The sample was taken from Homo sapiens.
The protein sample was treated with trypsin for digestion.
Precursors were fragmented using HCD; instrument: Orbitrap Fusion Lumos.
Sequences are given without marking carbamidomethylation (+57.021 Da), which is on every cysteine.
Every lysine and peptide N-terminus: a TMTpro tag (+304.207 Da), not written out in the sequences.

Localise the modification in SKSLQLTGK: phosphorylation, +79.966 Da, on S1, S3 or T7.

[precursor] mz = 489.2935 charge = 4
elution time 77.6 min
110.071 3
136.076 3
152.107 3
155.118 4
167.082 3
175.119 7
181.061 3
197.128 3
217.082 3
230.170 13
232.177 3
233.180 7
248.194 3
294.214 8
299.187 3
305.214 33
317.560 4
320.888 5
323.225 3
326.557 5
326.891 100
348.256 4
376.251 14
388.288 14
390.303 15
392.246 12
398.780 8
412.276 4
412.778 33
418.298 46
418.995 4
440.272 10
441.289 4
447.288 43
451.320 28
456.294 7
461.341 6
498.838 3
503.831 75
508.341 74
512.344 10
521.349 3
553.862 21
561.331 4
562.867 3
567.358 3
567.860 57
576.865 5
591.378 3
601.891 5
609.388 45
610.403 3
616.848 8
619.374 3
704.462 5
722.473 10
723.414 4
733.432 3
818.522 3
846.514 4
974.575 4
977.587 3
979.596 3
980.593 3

The observation of b1 at 392.246 and b2(2+) at 412.778 is consistent with S3 and inconsistent with S1. Ion(s) y3 at 609.388, b5(2+) at 616.848 and y4 at 722.473: match for S3, no match for T7. Assigned site S3: SKS[Phospho]LQLTGK.

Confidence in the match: very high, 99%
Marked peaks:
305.21  whole tag
392.25  b1
412.78  b2(2+)
447.29  b3-H3PO4(2+)
451.32  y1
503.83  b4-H3PO4(2+)
508.34  y2
567.86  b5-H3PO4(2+)
591.38  y3-H2O
609.39  y3
616.85  b5(2+)
704.46  y4-H2O
722.47  y4
977.59  prec(2+)